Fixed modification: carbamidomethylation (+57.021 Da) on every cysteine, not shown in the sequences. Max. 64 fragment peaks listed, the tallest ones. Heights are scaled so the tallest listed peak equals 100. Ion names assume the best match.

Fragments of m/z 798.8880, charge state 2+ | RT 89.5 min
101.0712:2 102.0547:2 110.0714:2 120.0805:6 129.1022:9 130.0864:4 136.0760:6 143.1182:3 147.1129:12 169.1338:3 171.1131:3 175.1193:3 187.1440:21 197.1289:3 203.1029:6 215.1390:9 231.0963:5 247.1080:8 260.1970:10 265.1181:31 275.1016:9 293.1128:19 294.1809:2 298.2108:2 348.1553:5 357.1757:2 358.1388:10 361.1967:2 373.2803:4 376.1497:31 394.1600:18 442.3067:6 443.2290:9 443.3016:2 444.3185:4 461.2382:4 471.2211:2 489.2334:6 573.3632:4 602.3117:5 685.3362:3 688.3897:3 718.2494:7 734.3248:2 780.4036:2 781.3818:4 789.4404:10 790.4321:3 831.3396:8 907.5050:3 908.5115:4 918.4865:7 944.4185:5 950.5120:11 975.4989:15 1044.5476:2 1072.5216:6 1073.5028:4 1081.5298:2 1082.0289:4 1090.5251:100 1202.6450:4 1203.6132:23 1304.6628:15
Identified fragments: 147.1129 (y1); 260.1970 (y2); 373.2803 (y3); 444.3185 (y4); 573.3632 (y5); 688.3897 (y6); 789.4404 (y7); 918.4865 (y8); 975.4989 (y9); 1090.5251 (y10); 1203.6132 (y11); 602.3117 (y11(2+)); 1304.6628 (y12); 293.1128 (b2); 394.1600 (b3); 129.1022 (y1-H2O); 130.0864 (y1-NH3); 1072.5216 (y10-H2O); 1073.5028 (y10-NH3); 275.1016 (b2-H2O); 376.1497 (b3-H2O); 489.2334 (b4-H2O); 102.0547 (a1); 265.1181 (a2); 187.1440 (int. TL-CO); 197.1289 (int. TL-H2O); 203.1029 (int. ET-CO); 215.1390 (int. TL); 231.0963 (int. ET); 298.2108 (int. AIL); 136.0760 (imm(Y))
Candidate peptides:
#1 EYTLN(+0.98)GETDEAILK (confidence 0.99)
Elemental formula: C69H109N15O28 | Theoretical neutral mass: 1595.7566 Da | Explained intensity: 75% | Protein: Hydrolase (RL0885, Q1MKX2) | Residues: 251-264 | Measured neutral mass: 1595.761 Da

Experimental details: Digestion enzyme: trypsin. The mass spectrometer used was Orbitrap Exploris 480, with HCD as the fragmentation method.